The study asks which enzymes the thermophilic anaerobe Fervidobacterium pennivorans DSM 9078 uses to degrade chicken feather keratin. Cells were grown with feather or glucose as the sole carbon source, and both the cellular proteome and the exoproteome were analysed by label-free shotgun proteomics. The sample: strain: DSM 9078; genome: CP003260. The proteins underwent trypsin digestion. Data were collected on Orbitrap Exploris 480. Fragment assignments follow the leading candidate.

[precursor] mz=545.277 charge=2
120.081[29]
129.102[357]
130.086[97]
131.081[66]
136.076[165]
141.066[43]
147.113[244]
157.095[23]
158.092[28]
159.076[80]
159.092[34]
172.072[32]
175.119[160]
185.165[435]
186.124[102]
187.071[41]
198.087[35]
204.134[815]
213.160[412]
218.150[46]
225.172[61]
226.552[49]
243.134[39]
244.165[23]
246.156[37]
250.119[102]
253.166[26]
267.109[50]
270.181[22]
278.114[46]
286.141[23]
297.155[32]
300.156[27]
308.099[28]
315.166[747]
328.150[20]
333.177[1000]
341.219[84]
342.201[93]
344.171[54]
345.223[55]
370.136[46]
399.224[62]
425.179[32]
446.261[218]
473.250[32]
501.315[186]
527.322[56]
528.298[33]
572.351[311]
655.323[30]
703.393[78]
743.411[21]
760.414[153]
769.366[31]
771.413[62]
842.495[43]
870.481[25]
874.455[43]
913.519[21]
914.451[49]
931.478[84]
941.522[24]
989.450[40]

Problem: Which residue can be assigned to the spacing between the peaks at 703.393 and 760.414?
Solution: Gap 57.021: glycine (G), residue mass 57.021.

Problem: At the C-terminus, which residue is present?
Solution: Arginine [R].

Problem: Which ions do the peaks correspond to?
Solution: y1 +R = 175.119; y2 +A = 246.156; y3 +V = 345.223; y5 +GV = 501.315; y6 +A = 572.351; y7 +M = 703.393; y8 +G = 760.414; y9 +N = 874.455; y10 +G = 931.478; b2 +GT = 159.076; y1-NH3 = 158.092; y10-NH3 = 914.451; b2-H2O = 141.066; b3-H2O = 198.087; b5-NH3 = 370.136; a2 = 131.081

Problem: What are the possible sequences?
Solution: GTGNGMAGVVAR
Assignment confidence: 99%
Alternative assignments: none in contention
Probably mixed in: VGYNGPC(cam)PPK [z=2] - y1 = 147.113; b2 = 157.095; y2 = 244.165; y3 = 341.219; y6 = 655.323; y7 = 769.366; y9 = 989.450